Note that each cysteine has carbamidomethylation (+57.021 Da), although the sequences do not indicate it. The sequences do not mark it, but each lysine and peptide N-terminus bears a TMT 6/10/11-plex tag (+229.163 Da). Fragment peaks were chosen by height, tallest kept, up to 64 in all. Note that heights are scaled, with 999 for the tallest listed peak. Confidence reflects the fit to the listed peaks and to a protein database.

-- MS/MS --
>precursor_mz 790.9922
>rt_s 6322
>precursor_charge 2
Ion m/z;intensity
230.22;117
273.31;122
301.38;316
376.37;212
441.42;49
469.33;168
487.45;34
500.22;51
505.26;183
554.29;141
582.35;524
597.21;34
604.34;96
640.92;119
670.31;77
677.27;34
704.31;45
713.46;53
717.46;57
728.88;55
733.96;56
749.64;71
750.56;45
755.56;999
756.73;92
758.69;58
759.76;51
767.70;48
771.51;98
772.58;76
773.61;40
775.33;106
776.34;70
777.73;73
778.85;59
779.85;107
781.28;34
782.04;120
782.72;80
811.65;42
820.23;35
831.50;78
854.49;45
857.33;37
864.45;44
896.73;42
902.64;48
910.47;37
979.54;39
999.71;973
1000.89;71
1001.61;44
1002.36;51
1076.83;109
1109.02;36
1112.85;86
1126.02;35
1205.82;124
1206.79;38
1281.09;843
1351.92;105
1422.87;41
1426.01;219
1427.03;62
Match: APALPANLVEK
Posterior probability: 99%
Molecular formula: C67[13C]8H127N15[15N]2O19
Bonds covered: 9 of 10
Source protein: E3 ubiquitin-protein ligase HERC2 (PAPYR_6903, A0ABQ8UH86)
Position in protein: 852-862
Protein's organism: Paratrimastix pyriformis
Measured neutral mass: 1579.970 Da
Order not fixed by the main ion series: P2-A3
Annotation:
y1 376.37
y2 505.26
y3 604.34
y4 717.46
y5 831.50
y6 902.64
y7 999.71
y8 1112.85
y10 1281.09
y10^2 640.92
b1 301.38
b3 469.33
b4 582.35
b7 864.45
b9 1076.83
b10 1205.82
y2-H2O 487.45
a1 273.31
a3 441.42
a4 554.29
prec-H2O^2 782.04
y7 isotope 1000.89
b10 isotope 1206.79

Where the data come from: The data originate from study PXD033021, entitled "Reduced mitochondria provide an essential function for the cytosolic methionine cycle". Source organism: Paratrimastix pyriformis. Conditions of this sample: material: cells; tmt channels: differential centrifugation subcellular fractions (LOPIT). Proteolytic enzyme: trypsin. MS instrument: Orbitrap Fusion | fragmentation: CID. The fragment scans are low resolution (about ±0.5 m/z).